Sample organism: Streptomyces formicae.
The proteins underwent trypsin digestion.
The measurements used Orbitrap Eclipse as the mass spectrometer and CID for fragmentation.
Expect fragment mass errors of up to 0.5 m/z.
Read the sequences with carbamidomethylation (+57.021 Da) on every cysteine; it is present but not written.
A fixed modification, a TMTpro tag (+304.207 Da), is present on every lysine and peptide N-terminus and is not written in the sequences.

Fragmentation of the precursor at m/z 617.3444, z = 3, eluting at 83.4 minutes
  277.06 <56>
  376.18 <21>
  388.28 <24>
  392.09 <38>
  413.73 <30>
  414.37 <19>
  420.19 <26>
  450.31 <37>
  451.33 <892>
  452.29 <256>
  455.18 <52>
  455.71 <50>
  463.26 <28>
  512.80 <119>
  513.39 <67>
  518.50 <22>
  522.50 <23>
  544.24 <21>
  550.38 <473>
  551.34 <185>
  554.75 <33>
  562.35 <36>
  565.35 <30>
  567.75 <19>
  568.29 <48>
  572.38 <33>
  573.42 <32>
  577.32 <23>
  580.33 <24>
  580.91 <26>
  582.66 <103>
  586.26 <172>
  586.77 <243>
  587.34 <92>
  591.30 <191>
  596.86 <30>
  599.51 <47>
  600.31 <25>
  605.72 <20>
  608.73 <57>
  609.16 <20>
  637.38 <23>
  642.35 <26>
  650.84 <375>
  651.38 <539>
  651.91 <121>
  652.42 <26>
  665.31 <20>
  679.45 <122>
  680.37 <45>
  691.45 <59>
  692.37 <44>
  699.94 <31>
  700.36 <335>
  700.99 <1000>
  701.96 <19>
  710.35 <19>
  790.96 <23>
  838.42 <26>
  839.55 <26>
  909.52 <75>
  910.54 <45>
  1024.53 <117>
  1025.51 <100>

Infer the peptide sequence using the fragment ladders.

Given a precursor m/z of 617.3444 and a charge of 3+, the neutral mass equals 1849.011 Da.

With water plus a proton (19.018) as the starting point, the y ladder from the C-terminus reads:
y1 451.33: +432.31 = K(+304.21)
y2 550.38: +99.05 = V
y3 679.45: +129.07 = E
Remaining mass between the last y ion and MH+: 1170.57 = a gap of unknown composition

b ladder, read from the N-terminal end, beginning with a proton (1.007):
b2 463.26: +462.25 = possibly A + S, or G + T, after taking off the terminal +304.21
b3 562.35: +99.09 = V
b4 691.45: +129.10 = E
b5 838.42: +146.97 = F
b6 909.52: +71.10 = A
b7 1024.53: +115.01 = D

Joining the ladders at b 1024.53 and y 679.45: 147.05 = F

That gives <gap 462.25>VEFADFEVK; these steps do not settle the rest.

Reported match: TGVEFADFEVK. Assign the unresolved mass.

Gap 462.25 -> (+304.21)-TG (462.276)
Total: 1849.012 Da calculated, 1849.011 Da from the precursor.

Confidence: 0.99
Peak labels: 451.33: y1, 550.38: y2, 650.84: b9^2+, 700.36: b10^2+, 452.29: y1 isotope, 586.77: b8^2+, 551.34: y2 isotope, 679.45: y3, 512.80: b7^2+, 1024.53: b7, 909.52: b6, 691.45: b4, 680.37: y3 isotope, 910.54: b6 isotope, 562.35: b3, 413.73: y4^2+, 463.26: b2, 838.42: b5, 580.33: y7^2+